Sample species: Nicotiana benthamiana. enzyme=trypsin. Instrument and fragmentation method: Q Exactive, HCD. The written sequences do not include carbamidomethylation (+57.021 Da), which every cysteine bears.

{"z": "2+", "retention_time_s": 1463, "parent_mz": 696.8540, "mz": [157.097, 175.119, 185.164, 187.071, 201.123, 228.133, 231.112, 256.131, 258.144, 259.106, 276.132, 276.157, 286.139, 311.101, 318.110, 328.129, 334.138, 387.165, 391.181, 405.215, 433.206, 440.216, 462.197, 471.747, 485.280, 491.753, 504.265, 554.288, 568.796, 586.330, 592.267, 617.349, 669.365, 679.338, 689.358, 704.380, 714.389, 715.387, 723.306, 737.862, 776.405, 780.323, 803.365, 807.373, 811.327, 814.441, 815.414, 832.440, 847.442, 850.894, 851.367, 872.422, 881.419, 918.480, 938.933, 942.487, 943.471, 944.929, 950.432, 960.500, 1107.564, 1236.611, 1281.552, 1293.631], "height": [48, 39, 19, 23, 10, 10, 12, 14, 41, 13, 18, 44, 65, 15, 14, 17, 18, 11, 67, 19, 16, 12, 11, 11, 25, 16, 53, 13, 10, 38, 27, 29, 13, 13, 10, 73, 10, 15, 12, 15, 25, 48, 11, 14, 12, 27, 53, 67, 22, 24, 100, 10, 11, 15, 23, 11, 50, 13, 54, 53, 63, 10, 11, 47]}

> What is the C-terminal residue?
The residue is lysine (K).

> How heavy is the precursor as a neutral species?
The value is 1391.693 Da, the product of (m/z − 1.00728) and 2.

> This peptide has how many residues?
12 residues long.

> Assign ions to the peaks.
- y2, 276.157
- y3, 391.181
- y4, 504.265
- y5, 617.349
- y6, 704.380
- y7, 832.440
- y8, 960.500
- y9, 1107.564
- y9++, 554.288
- y10, 1236.611
- y11, 1293.631
- b2, 157.097
- b3, 286.139
- b4, 433.206
- y7-NH3, 815.414
- y8-H2O, 942.487
- y8-NH3, 943.471
- y8-H2O++, 471.747
- a3, 258.144
- a4, 405.215
- int(GE), 187.071
- int(SI), 201.123
- int(FQ), 276.132
- int(GEF), 334.138
- int(GEFQ), 462.197

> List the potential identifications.
VGEFQQSIIDEK
ID confidence: 99%